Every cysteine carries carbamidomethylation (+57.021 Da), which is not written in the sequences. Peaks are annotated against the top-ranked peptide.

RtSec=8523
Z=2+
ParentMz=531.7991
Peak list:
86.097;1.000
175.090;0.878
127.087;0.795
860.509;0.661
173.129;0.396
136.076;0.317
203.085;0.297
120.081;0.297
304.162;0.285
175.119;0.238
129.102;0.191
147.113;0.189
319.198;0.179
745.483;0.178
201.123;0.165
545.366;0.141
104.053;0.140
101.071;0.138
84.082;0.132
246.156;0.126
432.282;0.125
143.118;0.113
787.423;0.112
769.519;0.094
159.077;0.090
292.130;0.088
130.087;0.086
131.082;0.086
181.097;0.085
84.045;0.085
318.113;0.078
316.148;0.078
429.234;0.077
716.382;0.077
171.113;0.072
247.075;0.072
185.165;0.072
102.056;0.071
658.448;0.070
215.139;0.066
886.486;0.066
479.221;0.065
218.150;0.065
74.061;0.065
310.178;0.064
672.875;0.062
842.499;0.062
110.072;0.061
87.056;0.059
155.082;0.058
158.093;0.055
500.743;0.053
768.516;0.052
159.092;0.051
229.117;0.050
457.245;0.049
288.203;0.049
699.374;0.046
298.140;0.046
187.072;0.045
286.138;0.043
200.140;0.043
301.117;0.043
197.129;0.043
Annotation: 74.061 immonium T; 84.082 immonium K-NH3; 86.097 immonium L/I; 104.053 immonium M; 129.102 y1-H2O; 130.087 y1-NH3; 147.113 y1; 175.090 a2; 197.129 internal LT-H2O; 200.140 y2-H2O; 201.123 y2-NH3; 203.085 b2; 215.139 internal LT; 218.150 y2; 247.075 internal MD; 298.140 internal DSL-H2O; 316.148 internal DSL; 318.113 b3; 319.198 y3; 429.234 internal DSLL; 432.282 y4; 545.366 y5; 658.448 y6; 745.483 y7; 842.499 y8-H2O; 860.509 y8
Best hit: AMDSLLLTAK
Confidence in the match: 99%
Mods: none | Calculated monoisotopic mass: 1061.5791 Da | Precursor error: +4.3 ppm | Intensity explained: 53% | Cleavages seen: 8 of 9 | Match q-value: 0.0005 | Specificity: one end was not made by the enzyme | Order not fixed by the main ion series: A1-M2

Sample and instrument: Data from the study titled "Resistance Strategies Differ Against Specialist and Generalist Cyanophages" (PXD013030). The sample: organism: Synechococcus; treatment: cyanophage infection. The digesting enzyme was trypsin. Data were collected with HCD fragmentation on Q Exactive.